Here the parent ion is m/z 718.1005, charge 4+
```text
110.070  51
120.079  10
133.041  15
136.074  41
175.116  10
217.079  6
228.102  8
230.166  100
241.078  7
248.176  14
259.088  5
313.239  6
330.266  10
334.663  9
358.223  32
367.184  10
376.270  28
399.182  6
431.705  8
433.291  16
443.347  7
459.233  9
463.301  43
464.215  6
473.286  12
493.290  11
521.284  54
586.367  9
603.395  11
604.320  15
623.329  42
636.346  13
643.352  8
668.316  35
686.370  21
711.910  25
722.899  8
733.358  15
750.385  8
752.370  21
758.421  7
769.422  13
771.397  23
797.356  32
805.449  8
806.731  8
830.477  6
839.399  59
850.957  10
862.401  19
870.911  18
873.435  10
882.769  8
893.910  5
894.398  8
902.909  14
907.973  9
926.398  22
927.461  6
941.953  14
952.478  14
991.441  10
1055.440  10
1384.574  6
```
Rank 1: (tmt)-QYM(ox)EEENYDK(tmt)IISEC(cam)SK(tmt) - confident
Chemical formula: C115[13C]12H200N25[15N]3O42S2; Matched intensity: 69%; Backbone bonds with an ion: 16 of 16; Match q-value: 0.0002; Measured neutral mass: 2868.373 Da; Stretches of unproven order: none
Ion assignments: 376.270 (y1 +K(tmt)) | 463.301 (y2 +S) | 623.329 (y3 +C(cam)) | 752.370 (y4 +E) | 839.399 (y5 +S) | 952.478 (y6 +I) | 711.910 (y8++ +K(tmt)I) | 769.422 (y9++ +D) | 850.957 (y10++ +Y) | 907.973 (y11++ +N) | 358.223 (b1 +(tmt)-Q) | 521.284 (b2 +Y) | 668.316 (b3 +M(ox)) | 797.356 (b4 +E) | 926.398 (b5 +E) | 1055.440 (b6 +E) | 902.909 (b10++) | 604.320 (b3-CH4SO) | 733.358 (b4-CH4SO) | 862.401 (b5-CH4SO) | 991.441 (b6-CH4SO) | 893.910 (b10-H2O++) | 894.398 (b10-NH3++) | 493.290 (a2) | 217.079 (internal SE) | 241.078 (internal EE-H2O) | 259.088 (internal EE) | 473.286 (internal DK(tmt)) | 586.367 (internal DK(tmt)I) | 636.346 (internal YDK(tmt)) | 750.385 (internal NYDK(tmt)) | 133.041 (Imm-C(cam)) | 136.074 (Imm-Y) | 230.166 (whole tag)

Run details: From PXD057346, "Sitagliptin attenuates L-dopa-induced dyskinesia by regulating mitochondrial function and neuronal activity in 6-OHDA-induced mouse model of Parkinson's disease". Source organism: Mus musculus. Conditions of this sample: run type: fraction series; material: striatum; mixed conditions: vehicle + L-dopa and sitagliptin + L-dopa; fraction: fraction 09. The proteins were cleaved with trypsin. Fragmentation by HCD; spectra measured on Orbitrap Exploris 240.